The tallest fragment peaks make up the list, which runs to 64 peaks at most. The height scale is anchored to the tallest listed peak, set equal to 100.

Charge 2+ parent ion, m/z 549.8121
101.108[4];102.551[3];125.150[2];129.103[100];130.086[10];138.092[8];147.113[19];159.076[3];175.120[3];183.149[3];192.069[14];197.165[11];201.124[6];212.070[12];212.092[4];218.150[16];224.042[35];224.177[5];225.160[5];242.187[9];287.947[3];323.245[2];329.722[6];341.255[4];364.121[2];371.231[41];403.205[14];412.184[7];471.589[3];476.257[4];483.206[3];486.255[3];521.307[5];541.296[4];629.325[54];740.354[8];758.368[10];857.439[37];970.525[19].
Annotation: a1 101.108; y1-H2O 129.103; y1-NH3 130.086; y1 147.113; y2-NH3 201.124; y2 218.150; b2-H2O 224.177; b2-NH3 225.160; b2 242.187; b3-H2O 323.245; b3 341.255; int(EPQG) 412.184; parent-NH3^2 541.296; y6 629.325; y7-H2O 740.354; y7 758.368; y8 857.439; y9 970.525
Putative peptide: KLVEPQGEAK [0.99]
Formula: C48H83N13O16
Matched intensity: 64%
Backbone bonds with an ion: 6 of 9
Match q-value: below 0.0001
Protein match: Probable oxidoreductase YyaE (yyaE, P37519)
Taxon: Bacillus subtilis
Order taken from the database: P5-E8

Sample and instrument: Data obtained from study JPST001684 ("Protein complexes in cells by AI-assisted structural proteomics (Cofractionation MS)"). Sample origin: Bacillus subtilis subsp. subtilis str. 168. Recorded for this sample: strain: 168. Proteolytic enzyme: trypsin. The instrument used was Q Exactive.